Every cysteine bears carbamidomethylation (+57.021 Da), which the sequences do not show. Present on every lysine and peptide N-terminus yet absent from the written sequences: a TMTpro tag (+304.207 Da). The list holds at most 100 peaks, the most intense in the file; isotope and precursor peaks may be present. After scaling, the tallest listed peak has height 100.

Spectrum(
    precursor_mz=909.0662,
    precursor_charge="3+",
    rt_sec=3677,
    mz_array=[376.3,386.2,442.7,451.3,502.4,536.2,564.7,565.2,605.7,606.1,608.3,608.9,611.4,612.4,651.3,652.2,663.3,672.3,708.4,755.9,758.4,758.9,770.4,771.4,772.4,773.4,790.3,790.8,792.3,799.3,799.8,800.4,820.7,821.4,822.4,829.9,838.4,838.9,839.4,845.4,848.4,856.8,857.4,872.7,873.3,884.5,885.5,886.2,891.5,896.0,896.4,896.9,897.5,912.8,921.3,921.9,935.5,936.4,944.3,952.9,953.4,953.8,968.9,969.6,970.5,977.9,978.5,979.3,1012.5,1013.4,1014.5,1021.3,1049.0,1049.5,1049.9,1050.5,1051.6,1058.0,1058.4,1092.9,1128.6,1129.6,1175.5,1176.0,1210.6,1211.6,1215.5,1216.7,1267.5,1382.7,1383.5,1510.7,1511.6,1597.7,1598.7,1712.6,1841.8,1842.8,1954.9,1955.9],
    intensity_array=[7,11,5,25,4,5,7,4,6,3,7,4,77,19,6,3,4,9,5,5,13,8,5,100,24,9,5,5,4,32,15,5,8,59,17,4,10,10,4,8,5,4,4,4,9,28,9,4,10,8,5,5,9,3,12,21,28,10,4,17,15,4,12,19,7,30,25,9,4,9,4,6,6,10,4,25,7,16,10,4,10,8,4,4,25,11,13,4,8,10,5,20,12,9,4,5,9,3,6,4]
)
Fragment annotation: y1 +K = 451.3; y2 +C = 611.4; y3 +C = 771.4; y3^2+ = 386.2; y4 +L = 884.5; y5 +E = 1013.4; y6 +D = 1128.6; y7 +S = 1215.5; y7^2+ = 608.3; y8^2+ +Q = 672.3; y10^2+ +GD = 758.4; y11^2+ +C = 838.4; y12^2+ +D = 896.0; y13^2+ +N = 952.9; y17^2+ = 1175.5; b1 +A = 376.3; b2 +C = 536.2; b3 +D = 651.3; b4 +G = 708.4; b5 +I = 821.4; b6 +N = 935.5; b7 +D = 1050.5; b8 +C = 1210.6; b9 +G = 1267.5; b10 +D = 1382.7; b11 +Q = 1510.7; b11^2+ = 755.9; b12 +S = 1597.7; b12^2+ = 799.3; b13 +D = 1712.6; b13^2+ = 856.8; b14 +E = 1841.8; b14^2+ = 921.3; b15 +L = 1954.9; b15^2+ = 977.9; b16^2+ +C = 1058.0; b12-H2O^2+ = 790.3; b15-H2O^2+ = 968.9; b16-H2O^2+ = 1049.0; y2 isotope = 612.4; y3 isotope = 772.4; b5 isotope = 822.4; y4 isotope = 885.5; b6 isotope = 936.4; y5 isotope = 1014.5; b7 isotope = 1051.6; y6 isotope = 1129.6; b8 isotope = 1211.6; y7 isotope = 1216.7; b10 isotope = 1383.5; b11 isotope = 1511.6; b12 isotope = 1598.7; b14 isotope = 1842.8; b15 isotope = 1955.9
Sequence: ACDGINDCGDQSDELCCK
How sure: confident, 99%
Molecular formula: C94[13C]14H175N27[15N]4O42S4
Theoretical neutral mass: 2724.1745 Da
Intensity explained: 72%
Order not fixed by the main ion series: none

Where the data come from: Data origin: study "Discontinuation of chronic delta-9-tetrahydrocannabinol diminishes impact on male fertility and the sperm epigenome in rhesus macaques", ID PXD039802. The sample was prepared from Macaca mulatta. Protein cleavage by trypsin. Instrument | Orbitrap Fusion. Fragment m/z values are accurate only to about 0.5.